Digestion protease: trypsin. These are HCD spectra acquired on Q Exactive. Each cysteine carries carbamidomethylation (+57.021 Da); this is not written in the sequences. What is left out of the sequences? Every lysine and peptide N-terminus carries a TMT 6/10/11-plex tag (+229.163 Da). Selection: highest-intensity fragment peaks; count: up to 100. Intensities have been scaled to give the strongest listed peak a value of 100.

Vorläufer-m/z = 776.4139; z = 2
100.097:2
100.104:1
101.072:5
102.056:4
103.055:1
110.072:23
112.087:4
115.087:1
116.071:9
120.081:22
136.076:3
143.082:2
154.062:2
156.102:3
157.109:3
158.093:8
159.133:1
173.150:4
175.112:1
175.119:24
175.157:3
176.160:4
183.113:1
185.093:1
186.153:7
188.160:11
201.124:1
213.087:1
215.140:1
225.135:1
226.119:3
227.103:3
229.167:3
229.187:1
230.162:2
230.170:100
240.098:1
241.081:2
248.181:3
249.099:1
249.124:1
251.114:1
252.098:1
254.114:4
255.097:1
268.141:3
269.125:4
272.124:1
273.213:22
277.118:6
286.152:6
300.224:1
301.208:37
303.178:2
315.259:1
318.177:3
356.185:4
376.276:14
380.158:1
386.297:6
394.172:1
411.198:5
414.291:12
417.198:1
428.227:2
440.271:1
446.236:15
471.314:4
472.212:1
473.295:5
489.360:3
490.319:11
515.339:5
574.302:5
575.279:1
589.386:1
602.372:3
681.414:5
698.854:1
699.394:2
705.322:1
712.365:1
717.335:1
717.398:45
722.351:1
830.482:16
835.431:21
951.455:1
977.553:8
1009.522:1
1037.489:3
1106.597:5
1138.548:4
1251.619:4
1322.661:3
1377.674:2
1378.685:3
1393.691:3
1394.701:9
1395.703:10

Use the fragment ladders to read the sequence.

The 2+ precursor ion, m/z 776.4139, has neutral mass 1550.813 Da.

y ladder as read from the C-terminus, with water plus a proton (19.018) as the base:
y1 175.119: +156.101 = R
y2 303.178: +128.059 = Q
y3 446.236: +143.058 = E(+14.02)
y4 575.279: +129.043 = E
y5 722.351: +147.072 = F
y6 835.431: +113.080 = L/I
y8 1037.489: +202.058 = a gap, perhaps A + M, or D + S
y9 1138.548: +101.059 = T
y10 1251.619: +113.071 = L/I
Difference between MH+ and the last y ion: 300.20 = A with the terminal +229.16

b ions, from the N-terminus, starting at a proton (1.007):
b1 301.208: +300.201 = A with the terminal +229.16
b2 414.291: +113.083 = L/I
b3 515.339: +101.048 = T
b4 602.372: +87.033 = S
b5 717.398: +115.026 = D
b6 830.482: +113.084 = L/I
b7 977.553: +147.071 = F
b8 1106.597: +129.044 = E
From the final b ion to the whole peptide (MH+ minus water): 427.21 = a stretch of undetermined residues

The sequence assigned to this spectrum is ALTSDIFEE[+14.0157]QR, and its computed mass is 1550.814 Da. Telling L from I takes more than these masses.

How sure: probable, 90%
Fragment assignments: {"101.072": "immonium Q", "102.056": "immonium E", "112.087": "immonium R-NH3", "120.081": "immonium F", "157.109": "y1-H2O", "158.093": "y1-NH3", "175.119": "y1", "215.140": "internal LT", "230.170": "cleaved tag", "249.124": "internal FE-CO", "254.114": "internal E[+14.0157]Q-H2O", "272.124": "internal E[+14.0157]Q", "273.213": "a1", "277.118": "internal FE", "286.152": "y2-NH3", "301.208": "b1", "303.178": "y2", "386.297": "a2", "414.291": "b2", "417.198": "internal LTSD", "428.227": "y3-H2O", "446.236": "y3", "515.339": "b3", "575.279": "y4", "602.372": "b4", "699.394": "b5-H2O", "705.322": "y5-NH3", "717.398": "b5", "722.351": "y5", "830.482": "b6", "835.431": "y6", "977.553": "b7", "1037.489": "y8", "1106.597": "b8", "1138.548": "y9", "1251.619": "y10"}